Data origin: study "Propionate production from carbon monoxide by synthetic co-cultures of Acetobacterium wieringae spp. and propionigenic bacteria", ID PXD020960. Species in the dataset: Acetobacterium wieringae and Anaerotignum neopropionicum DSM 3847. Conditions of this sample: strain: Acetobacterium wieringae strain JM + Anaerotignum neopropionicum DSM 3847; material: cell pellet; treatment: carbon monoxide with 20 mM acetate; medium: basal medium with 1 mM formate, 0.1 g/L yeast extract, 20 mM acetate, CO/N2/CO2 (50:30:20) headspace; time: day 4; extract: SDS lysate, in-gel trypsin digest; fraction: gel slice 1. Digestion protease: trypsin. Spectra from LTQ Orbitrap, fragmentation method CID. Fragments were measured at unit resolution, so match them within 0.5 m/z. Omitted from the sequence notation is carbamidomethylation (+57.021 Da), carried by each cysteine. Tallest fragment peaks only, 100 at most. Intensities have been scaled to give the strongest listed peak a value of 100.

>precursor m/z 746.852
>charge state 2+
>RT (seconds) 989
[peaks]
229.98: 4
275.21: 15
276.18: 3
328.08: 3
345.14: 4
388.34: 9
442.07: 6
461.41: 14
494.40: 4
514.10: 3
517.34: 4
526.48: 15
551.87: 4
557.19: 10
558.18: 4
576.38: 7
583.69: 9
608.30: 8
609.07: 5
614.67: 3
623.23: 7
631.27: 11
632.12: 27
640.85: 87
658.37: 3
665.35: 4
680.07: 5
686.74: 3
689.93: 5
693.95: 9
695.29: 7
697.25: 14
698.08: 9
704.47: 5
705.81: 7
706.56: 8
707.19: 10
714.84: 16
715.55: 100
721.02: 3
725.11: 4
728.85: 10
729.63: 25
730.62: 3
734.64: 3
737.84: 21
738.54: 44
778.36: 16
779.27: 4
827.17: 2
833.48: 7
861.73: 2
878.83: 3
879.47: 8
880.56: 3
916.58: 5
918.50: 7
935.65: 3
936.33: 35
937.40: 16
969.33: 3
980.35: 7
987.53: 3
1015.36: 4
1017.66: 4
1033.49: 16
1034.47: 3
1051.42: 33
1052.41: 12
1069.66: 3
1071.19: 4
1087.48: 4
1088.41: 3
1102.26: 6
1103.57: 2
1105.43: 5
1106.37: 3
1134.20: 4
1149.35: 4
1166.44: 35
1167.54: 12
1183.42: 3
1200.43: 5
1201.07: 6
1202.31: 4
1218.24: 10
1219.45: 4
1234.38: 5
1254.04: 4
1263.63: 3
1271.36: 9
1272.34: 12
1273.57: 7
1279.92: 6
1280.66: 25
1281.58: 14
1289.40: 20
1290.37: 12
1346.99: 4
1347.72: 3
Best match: VLNDDGTM(+15.99)NELAGK, 0.99
Monoisotopic mass: 1491.6875 Da
Share of listed intensity explained: 60%
Bonds covered: 11 of 13
Order taken from the database: V1-L2, G13-K14
Matched peaks:
ion	m/z
y3	275.21
y4	388.34
y5	517.34
y6	631.27
y7	778.36
y8	879.47
y9	936.33
y10	1051.42
y10^2+	526.48
y11	1166.44
y11^2+	583.69
y12	1280.66
y12^2+	640.85
b4	442.07
b5	557.19
b7	715.55
b10	1105.43
b11	1218.24
b12	1289.40
y10-H2O	1033.49
b10-H2O	1087.48
b11-H2O	1200.43
b12-H2O	1271.36
b12-NH3	1272.34
b7-H2O or y13^2+	697.25
p-H2O^2+	737.84
b5 iso1	558.18
y7 iso1	779.27
y8 iso1	880.56
y9 iso1	937.40
y10 iso1	1052.41
b10 iso1	1106.37
y11 iso1	1167.54
y12 iso1	1281.58
b12 iso1	1290.37